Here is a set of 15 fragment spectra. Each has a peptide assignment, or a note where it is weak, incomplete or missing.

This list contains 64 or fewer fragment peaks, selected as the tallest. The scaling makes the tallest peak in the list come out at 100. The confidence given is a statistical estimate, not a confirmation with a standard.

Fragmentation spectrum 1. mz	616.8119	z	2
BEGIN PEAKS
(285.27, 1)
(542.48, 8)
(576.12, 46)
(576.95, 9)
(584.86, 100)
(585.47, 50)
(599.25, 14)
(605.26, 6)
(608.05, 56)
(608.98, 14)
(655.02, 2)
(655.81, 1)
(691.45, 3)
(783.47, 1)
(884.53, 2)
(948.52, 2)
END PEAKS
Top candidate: QRQELQM[Oxidation]QR (prob. 99%)
Peak assignments:
691.45,y5
948.52,y7 +QE
542.48,b4
783.47,b6 +LQ
608.05,precursor-H2O²⁺

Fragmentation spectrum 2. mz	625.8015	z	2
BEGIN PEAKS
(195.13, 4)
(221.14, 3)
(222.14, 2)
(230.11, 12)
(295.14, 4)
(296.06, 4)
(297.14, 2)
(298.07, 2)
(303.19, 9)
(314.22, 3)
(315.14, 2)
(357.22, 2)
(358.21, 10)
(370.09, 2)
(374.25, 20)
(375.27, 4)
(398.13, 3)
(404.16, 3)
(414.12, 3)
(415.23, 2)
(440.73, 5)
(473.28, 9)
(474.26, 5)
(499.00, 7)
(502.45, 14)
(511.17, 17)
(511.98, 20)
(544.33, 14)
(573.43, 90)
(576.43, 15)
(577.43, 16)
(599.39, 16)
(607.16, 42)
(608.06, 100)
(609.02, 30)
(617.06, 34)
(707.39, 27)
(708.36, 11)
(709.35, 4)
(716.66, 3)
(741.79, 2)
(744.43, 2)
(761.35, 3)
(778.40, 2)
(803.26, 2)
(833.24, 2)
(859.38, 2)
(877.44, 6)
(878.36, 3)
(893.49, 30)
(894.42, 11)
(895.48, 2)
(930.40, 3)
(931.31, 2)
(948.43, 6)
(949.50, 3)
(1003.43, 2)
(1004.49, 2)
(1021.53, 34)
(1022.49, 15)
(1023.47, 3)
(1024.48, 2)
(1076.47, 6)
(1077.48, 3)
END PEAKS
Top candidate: TQQWSM[Oxidation]VAQR (prob. 99%)
Peak assignments:
303.19,y2 +QR
374.25,y3 +A
473.28,y4 +V
707.39,y6 +SM[Oxidation]
893.49,y7 +W
1021.53,y8 +Q
511.17,y8²⁺
230.11,b2 +TQ
358.21,b3 +Q
544.33,b4 +W
778.40,b6 +SM[Oxidation]
877.44,b7 +V
948.43,b8 +A
1076.47,b9 +Q
357.22,y3-NH3
1003.43,y8-H2O
502.45,y8-H2O²⁺
761.35,b6-NH3
859.38,b7-H2O
930.40,b8-H2O
617.06,precursor-H2O²⁺
375.27,y3 isotope
708.36,y6 isotope
878.36,b7 isotope
894.42,y7 isotope
949.50,b8 isotope
1022.49,y8 isotope
1077.48,b9 isotope

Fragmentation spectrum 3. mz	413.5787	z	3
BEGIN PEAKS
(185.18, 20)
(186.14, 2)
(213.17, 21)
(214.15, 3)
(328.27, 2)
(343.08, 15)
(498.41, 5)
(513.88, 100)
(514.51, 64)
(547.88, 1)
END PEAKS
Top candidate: VIPQVEVGNRK (prob. 60%)
Peak assignments:
513.88,y9²⁺
213.17,b2 +VI
185.18,a2
343.08,y9³⁺ or y6-H2O²⁺

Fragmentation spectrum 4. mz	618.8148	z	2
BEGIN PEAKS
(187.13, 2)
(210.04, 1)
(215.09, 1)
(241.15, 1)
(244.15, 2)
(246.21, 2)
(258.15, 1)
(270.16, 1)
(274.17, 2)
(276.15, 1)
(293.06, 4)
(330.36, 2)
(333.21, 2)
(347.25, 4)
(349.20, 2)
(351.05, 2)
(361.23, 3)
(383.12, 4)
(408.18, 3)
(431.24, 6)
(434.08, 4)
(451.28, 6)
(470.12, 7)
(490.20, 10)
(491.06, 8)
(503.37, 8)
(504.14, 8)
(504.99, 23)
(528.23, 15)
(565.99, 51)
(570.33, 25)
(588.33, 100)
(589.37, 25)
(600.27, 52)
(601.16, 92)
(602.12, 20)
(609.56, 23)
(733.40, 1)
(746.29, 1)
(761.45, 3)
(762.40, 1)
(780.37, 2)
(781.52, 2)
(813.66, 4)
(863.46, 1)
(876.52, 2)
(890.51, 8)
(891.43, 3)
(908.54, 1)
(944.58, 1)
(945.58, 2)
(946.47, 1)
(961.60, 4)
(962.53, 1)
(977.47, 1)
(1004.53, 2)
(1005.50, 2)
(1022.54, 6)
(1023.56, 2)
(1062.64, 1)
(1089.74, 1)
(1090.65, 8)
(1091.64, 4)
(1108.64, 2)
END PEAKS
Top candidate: TINFREEAEK (prob. 99%)
Peak assignments:
347.25,y3 +AEK
1022.54,y8
961.60,b8
1090.65,b9 +E
588.33,y5-NH3
609.56,precursor-H2O²⁺
589.37,y5-NH3 isotope
962.53,b8 isotope
1023.56,y8 isotope
1091.64,b9 isotope

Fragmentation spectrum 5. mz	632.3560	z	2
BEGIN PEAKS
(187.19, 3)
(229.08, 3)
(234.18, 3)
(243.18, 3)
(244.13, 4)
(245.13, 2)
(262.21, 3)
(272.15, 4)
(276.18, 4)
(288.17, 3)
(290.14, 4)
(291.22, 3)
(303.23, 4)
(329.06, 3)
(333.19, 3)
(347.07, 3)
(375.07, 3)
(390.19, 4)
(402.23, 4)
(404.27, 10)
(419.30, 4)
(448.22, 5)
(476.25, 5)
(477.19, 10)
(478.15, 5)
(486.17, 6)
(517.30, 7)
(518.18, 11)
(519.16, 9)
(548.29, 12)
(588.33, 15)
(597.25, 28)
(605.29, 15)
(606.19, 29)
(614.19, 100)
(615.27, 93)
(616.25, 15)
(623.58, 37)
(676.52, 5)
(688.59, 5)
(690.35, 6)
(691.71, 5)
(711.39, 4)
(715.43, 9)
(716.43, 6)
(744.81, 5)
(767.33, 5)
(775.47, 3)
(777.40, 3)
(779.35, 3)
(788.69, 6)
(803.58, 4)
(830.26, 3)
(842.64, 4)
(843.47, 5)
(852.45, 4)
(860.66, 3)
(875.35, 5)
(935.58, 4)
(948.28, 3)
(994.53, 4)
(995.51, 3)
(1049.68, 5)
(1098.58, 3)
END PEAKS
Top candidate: TLNFTVALTAGR (prob. 90%)
Peak assignments:
303.23,y3 +AGR
404.27,y4 +T
517.30,y5 +L
588.33,y6 +A
935.58,y9 +FTV
1049.68,y10 +N
476.25,b4
676.52,b6 +TV
843.47,b8-NH3
187.19,a2
448.22,a4
623.58,precursor-H2O²⁺

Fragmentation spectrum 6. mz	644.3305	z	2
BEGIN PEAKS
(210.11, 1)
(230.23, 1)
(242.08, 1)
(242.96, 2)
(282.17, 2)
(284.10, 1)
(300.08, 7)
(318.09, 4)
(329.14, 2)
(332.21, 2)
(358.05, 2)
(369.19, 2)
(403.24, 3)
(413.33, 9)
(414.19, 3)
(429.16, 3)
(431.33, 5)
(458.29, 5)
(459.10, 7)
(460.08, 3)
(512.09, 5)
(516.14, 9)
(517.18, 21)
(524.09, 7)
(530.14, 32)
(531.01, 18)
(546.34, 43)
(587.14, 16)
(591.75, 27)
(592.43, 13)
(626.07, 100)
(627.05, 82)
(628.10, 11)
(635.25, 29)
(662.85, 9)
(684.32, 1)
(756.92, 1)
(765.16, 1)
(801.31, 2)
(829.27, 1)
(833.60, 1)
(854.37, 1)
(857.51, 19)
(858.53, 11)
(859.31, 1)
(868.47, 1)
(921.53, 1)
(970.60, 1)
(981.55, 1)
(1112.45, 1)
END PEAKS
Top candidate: SETIPNNTVNAK (prob. 90%)
Peak assignments:
318.09,b3 +SET
300.08,b3-H2O
403.24,a4
413.33,b4-H2O or y4-H2O
857.51,y8 or b8
635.25,precursor-H2O²⁺

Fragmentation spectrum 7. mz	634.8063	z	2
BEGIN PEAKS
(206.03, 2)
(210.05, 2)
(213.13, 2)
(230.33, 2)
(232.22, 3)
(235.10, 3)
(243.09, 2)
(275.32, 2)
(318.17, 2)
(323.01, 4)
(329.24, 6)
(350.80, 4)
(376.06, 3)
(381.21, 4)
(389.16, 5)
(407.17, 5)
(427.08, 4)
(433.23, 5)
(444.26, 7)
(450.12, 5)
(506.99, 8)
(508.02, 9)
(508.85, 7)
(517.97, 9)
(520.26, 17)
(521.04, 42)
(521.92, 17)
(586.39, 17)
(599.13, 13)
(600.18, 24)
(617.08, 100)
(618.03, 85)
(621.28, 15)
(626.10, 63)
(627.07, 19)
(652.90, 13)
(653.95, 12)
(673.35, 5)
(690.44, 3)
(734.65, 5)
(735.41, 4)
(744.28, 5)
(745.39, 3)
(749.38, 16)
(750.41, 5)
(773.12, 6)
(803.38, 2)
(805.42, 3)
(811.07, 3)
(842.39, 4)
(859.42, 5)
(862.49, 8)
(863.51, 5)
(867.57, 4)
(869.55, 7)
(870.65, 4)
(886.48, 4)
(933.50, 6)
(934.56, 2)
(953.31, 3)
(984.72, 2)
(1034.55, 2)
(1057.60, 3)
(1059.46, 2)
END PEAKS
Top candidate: YATALQTC[Carbamidomethyl]AGGR (prob. 99%)
Peak assignments:
232.22,y2 +GR
621.28,y6
862.49,y8 +LQ
933.50,y9 +A
1034.55,y10 +T
517.97,y10²⁺
235.10,b2 +YA
407.17,b4 +TA
318.17,b3-H2O
389.16,b4-H2O
520.26,y5 or b5
749.38,y7 or b7
626.10,precursor-H2O²⁺
863.51,y8 isotope
934.56,y9 isotope

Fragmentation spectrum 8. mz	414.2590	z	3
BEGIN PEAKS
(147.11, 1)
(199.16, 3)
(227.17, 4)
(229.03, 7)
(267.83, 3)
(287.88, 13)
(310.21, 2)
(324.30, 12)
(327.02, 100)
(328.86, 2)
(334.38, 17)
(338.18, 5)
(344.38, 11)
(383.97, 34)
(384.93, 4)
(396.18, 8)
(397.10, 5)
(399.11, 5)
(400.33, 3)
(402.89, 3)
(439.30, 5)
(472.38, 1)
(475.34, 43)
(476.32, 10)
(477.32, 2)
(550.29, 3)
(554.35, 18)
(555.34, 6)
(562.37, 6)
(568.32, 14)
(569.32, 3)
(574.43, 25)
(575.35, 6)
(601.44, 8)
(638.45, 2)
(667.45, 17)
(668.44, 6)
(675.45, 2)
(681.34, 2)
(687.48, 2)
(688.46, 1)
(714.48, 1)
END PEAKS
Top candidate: KQPSILVGGTLK (prob. 90%)
Peak assignments:
147.11,y1 +K
475.34,y5
574.43,y6 +V
287.88,y6²⁺
687.48,y7 +L
344.38,y7²⁺
554.35,b5
667.45,b6 +L
334.38,b6²⁺
383.97,b7²⁺ +V
476.32,y5 isotope
555.34,b5 isotope
575.35,y6 isotope
668.44,b6 isotope
688.46,y7 isotope

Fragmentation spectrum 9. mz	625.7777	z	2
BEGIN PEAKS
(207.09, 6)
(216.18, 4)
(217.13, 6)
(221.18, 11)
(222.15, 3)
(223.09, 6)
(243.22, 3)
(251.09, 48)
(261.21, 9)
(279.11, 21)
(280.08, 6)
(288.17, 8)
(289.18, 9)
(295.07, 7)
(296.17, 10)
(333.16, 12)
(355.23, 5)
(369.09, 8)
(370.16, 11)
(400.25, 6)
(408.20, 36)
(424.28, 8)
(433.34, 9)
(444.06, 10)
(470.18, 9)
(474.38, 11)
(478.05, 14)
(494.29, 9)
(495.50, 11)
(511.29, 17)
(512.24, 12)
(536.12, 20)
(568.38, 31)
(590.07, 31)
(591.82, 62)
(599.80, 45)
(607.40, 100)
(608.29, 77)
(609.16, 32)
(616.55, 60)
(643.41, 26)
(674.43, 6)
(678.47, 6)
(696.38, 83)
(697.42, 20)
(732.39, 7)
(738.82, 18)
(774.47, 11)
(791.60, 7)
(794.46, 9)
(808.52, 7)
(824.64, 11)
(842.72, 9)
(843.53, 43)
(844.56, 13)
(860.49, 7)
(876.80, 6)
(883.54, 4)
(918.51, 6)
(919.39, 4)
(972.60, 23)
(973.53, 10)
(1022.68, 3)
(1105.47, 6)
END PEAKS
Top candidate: DYEFPEHWK (prob. 99%)
Peak assignments:
333.16,y2 +WK
470.18,y3 +H
696.38,y5 +PE
843.53,y6 +F
972.60,y7 +E
568.38,y8²⁺ +Y
279.11,b2 +DY
408.20,b3 +E
918.51,b7
678.47,y5-H2O
261.21,b2-H2O
251.09,a2
616.55,precursor-H2O²⁺
697.42,y5 isotope
844.56,y6 isotope
919.39,b7 isotope
973.53,y7 isotope

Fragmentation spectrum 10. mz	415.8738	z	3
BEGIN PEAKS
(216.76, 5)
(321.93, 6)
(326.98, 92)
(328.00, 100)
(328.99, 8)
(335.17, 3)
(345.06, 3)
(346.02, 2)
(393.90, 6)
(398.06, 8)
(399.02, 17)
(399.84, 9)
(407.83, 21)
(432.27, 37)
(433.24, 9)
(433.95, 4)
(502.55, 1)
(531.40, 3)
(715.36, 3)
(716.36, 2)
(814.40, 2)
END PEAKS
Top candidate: NKENDNVPSTK (prob. 90%)
Peak assignments:
335.17,y3 +STK
432.27,y4 +P
216.76,y4²⁺
531.40,y5 +V
715.36,b6
814.40,b7 +V
407.83,b7²⁺
399.02,b7-H2O²⁺ or b7-NH3²⁺
433.24,y4 isotope
716.36,b6 isotope

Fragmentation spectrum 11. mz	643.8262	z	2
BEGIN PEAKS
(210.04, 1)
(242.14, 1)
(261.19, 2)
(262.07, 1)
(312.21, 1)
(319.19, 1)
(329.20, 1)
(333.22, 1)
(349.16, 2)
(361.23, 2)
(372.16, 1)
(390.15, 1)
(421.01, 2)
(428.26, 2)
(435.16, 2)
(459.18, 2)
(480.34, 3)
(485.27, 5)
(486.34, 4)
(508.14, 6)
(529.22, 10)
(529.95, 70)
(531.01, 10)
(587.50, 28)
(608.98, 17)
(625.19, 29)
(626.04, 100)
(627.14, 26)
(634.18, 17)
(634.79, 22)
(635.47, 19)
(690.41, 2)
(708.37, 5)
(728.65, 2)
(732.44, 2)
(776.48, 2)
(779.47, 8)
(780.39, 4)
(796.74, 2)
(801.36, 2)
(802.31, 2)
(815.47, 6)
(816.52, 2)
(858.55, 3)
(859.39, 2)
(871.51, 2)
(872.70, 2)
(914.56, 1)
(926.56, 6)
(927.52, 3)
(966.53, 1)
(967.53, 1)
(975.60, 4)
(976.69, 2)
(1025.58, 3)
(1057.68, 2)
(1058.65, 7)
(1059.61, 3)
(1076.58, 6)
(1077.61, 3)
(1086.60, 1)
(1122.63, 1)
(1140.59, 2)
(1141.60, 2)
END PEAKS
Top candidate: LPTC[Carbamidomethyl]YYQTLK (prob. 99%)
Peak assignments:
361.23,y3 +TLK
815.47,y6 +YYQ
975.60,y7 +C[Carbamidomethyl]
1076.58,y8 +T
587.50,y9²⁺ +P
926.56,b7
1058.65,y8-H2O
529.95,y8-H2O²⁺
634.79,precursor-H2O²⁺
816.52,y6 isotope
927.52,b7 isotope
976.69,y7 isotope
1077.61,y8 isotope

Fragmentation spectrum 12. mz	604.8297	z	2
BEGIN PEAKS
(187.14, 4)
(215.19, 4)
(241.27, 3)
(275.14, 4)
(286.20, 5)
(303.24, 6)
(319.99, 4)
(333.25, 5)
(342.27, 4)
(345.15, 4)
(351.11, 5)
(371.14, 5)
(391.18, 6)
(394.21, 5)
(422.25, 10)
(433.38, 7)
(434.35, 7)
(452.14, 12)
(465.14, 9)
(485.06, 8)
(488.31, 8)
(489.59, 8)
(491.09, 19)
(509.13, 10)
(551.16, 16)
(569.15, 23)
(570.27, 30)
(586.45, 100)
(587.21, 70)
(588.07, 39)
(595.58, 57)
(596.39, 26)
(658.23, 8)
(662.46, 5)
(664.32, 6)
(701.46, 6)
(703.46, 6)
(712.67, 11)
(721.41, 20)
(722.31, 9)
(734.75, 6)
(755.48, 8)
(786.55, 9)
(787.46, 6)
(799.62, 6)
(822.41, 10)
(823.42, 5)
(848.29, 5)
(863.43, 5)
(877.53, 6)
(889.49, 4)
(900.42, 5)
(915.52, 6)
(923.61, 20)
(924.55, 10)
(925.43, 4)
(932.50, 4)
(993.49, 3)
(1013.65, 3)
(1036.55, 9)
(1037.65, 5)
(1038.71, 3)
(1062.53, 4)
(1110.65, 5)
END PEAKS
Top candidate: TAITTGIEFQK (prob. 99%)
Peak assignments:
275.14,y2 +QK
422.25,y3 +F
551.16,y4 +E
664.32,y5 +I
721.41,y6 +G
822.41,y7 +T
923.61,y8 +T
1036.55,y9 +I
286.20,b3 +TAI
488.31,b5 +TT
658.23,b7 +GI
1062.53,b10 +EFQ
595.58,precursor-H2O²⁺
722.31,y6 isotope
823.42,y7 isotope
924.55,y8 isotope
1037.65,y9 isotope

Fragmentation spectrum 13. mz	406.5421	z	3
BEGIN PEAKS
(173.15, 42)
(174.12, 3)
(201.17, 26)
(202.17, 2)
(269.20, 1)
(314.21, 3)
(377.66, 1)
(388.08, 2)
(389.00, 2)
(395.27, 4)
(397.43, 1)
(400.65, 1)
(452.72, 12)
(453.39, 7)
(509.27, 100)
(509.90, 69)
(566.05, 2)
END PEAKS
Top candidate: SLLDAEEERR (prob. 90%)
Peak assignments:
395.27,y6²⁺
452.72,y7²⁺ +D
509.27,y8²⁺ +L
201.17,b2 +SL
173.15,a2

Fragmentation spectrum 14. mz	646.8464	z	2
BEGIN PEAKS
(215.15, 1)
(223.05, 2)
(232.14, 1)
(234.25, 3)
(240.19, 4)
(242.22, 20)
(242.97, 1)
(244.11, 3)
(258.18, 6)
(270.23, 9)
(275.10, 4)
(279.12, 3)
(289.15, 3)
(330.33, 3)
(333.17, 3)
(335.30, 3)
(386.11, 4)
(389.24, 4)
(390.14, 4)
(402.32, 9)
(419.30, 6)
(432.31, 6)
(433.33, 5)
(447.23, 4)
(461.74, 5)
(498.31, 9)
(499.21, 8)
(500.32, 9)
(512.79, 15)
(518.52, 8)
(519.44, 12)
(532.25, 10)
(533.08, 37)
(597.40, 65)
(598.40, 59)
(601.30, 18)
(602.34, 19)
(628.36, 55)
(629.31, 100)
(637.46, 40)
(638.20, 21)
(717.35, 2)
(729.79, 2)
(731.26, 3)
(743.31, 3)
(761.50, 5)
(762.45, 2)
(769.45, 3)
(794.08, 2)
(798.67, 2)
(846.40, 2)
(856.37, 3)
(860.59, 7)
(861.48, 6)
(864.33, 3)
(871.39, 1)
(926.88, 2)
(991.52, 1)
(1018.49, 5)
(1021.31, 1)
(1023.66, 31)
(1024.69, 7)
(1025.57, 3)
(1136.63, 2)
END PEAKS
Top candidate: [Acetyl]-NYLETQLNKK (prob. 85%)
Peak assignments:
275.10,y2 +KK
389.24,y3 +N
860.59,y7
1018.49,b8
258.18,y2-NH3
637.46,precursor-H2O²⁺

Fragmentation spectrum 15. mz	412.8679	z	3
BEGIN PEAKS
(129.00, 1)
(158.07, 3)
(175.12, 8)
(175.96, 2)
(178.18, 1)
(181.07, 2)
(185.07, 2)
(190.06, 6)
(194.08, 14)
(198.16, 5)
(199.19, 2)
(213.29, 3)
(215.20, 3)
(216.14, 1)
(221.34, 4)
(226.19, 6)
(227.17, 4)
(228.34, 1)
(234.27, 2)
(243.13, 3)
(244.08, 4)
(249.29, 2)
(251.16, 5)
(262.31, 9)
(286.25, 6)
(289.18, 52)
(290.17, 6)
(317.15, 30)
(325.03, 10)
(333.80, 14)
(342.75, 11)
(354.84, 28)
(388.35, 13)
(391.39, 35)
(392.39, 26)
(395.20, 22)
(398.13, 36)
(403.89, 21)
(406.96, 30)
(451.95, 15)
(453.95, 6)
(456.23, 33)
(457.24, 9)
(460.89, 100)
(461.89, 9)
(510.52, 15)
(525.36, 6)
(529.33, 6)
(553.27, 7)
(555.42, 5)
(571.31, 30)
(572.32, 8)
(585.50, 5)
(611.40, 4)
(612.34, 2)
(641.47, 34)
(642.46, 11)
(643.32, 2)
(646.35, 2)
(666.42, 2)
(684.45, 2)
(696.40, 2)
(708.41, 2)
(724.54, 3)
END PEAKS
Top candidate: SGSPISHMQHR (prob. 85%)
Peak assignments:
175.12,y1 +R
571.31,y4 +MQH
708.41,y5 +H
354.84,y5²⁺
398.13,y6²⁺ +S
529.33,b6
666.42,b7 +H
333.80,b7²⁺
158.07,y1-NH3
553.27,y4-H2O
406.96,precursor-H2O³⁺
572.32,y4 isotope

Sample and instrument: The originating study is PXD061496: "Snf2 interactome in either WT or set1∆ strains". organism=Saccharomyces cerevisiae. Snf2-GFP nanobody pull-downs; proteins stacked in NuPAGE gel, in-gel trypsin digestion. Protease: trypsin. Spectra from Orbitrap Fusion. Expect fragment mass errors of up to 0.5 m/z.